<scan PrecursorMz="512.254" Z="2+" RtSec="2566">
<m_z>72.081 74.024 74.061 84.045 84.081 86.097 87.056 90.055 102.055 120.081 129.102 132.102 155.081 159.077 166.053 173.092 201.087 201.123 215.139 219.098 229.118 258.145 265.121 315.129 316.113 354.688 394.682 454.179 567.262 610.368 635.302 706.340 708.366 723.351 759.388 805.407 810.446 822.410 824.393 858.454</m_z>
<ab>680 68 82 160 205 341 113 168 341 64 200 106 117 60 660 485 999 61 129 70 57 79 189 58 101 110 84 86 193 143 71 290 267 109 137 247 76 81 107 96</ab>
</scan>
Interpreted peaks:
72.081: imm. V
84.045: imm. E-H2O
84.081: imm. K-NH3
86.097: imm. L/I
102.055: imm. E
166.053: y1
201.123: y2-CH4SO
258.145: b2
265.121: y2
759.388: b7
858.454: b8
Best hit: KEDVSSIVM[Oxidation], leaning; else LSDATASIVM[Oxidation], doubtful; else KEFTEAVEA, doubtful
Different peptides fit this precursor.
Neutral mass: 1022.493 Da

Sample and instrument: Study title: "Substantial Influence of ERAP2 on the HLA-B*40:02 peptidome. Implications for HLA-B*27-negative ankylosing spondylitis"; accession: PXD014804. The sample analysed here came from Homo sapiens. Sample details: strain: HMy2.C1R transfected with HLA-B*40:02; material: B lymphoblastoid cells; extract: HLA class I-bound peptides (W6/32 immunoaffinity, acid elution). Peptides analyzed as is, no protease digest. The measurements used Q Exactive as the mass spectrometer and HCD for fragmentation.